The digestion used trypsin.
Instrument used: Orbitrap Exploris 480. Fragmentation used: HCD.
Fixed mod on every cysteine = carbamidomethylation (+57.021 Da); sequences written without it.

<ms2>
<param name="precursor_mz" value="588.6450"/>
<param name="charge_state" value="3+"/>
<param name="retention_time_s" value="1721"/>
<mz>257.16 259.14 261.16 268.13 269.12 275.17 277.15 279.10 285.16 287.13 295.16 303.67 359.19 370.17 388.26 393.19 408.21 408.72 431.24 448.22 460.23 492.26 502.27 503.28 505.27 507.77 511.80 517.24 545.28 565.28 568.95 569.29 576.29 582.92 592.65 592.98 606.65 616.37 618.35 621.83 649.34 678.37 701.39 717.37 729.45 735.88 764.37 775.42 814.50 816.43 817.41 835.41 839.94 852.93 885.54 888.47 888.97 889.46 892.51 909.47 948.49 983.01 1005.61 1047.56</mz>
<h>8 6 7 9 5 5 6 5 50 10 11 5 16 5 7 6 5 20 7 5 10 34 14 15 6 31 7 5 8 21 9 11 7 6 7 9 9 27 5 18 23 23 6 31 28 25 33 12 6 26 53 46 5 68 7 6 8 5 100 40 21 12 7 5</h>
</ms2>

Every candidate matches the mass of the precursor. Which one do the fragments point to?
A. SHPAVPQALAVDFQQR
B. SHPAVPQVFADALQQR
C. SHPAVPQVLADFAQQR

Candidate C: SHPAVPQVLADFAQQR.

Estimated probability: 99%
Fragment annotation:
295.16,b6^2+
359.19,b7^2+
393.19,b4
408.72,b8^2+
492.26,b5
502.27,y4
649.34,y5
717.37,b7
764.37,y6
816.43,b8
835.41,y7
948.49,y8
1047.56,y9
Apparently also in the isolation window: NGIYIIDLQK/2 at m/z 588.83, with y2 275.17, b3 285.16, b4 448.22, y4 503.28, y5 616.37, y6 729.45, y7 892.51